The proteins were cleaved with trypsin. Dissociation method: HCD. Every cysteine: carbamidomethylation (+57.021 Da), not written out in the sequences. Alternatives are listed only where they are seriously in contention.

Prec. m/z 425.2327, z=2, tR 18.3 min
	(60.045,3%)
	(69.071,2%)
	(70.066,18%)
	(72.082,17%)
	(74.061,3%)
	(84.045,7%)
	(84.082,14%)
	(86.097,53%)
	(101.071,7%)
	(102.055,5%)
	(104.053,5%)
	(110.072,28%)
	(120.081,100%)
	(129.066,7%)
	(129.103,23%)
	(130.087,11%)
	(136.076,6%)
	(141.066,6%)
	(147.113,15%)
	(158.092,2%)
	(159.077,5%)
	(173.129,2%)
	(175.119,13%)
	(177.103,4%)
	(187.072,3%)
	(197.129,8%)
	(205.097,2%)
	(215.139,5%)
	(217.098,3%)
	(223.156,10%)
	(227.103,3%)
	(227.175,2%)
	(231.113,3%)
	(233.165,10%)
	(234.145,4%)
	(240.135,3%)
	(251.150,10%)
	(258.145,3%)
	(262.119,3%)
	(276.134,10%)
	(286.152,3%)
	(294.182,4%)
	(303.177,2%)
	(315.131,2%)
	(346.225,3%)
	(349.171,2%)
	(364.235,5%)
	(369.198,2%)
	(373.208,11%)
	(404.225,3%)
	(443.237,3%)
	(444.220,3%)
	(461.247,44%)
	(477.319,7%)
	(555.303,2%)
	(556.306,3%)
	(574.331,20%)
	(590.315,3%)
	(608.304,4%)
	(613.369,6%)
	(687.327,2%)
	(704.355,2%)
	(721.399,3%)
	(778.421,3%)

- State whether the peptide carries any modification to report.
  No modifications to list.

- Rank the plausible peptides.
  AGFIGTQR
P(correct): 99%

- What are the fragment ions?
  175.119: y1
303.177: y2
404.225: y3
461.247: y4
574.331: y5
721.399: y6
778.421: y7
129.066: b2
276.134: b3
158.092: y1-NH3
286.152: y2-NH3
443.237: y4-H2O
444.220: y4-NH3
101.071: a2
141.066: internal-GT-H2O
159.077: internal-GT
177.103: internal-GF-CO
205.097: internal-GF
74.061: immonium T
84.045: immonium Q-NH3
86.097: immonium L/I
120.081: immonium F

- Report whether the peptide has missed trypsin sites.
  No.

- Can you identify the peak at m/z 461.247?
  The ion y4 accounts for m/z 461.247: the last 4 residues (GTQR), charge 1+.

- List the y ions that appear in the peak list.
  y1, y2, y3, y4, y5, y6 and y7.